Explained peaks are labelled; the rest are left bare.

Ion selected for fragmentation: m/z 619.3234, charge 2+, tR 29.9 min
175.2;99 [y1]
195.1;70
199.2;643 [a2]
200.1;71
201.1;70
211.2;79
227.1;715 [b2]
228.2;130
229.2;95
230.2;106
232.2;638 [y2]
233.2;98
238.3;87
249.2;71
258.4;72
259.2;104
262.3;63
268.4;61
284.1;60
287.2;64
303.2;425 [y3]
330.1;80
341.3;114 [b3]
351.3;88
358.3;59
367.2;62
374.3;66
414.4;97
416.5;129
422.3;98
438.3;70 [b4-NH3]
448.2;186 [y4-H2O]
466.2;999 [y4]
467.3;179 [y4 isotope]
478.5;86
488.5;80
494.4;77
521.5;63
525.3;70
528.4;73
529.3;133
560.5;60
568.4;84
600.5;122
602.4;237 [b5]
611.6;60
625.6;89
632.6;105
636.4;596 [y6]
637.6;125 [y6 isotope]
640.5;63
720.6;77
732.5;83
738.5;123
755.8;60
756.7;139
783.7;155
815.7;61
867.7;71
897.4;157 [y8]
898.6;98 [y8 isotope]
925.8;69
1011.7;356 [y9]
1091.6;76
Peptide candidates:
1. ILNNM[Oxidation]GLYAGR 0.99
Chemical formula: C53H88N16O16S | Monoisotopic mass: 1236.6285 Da | Intensity explained: 58% | Backbone bonds with an ion: 7 of 10 | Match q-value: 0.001 | Observed mass: 1236.632 Da

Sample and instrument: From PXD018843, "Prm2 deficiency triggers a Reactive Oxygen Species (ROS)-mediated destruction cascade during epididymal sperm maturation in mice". Source organism: Mus musculus. Digestion protease: trypsin. Which instrument and fragmentation? LTQ Orbitrap Elite and CID. Fragment m/z values are accurate only to about 0.5.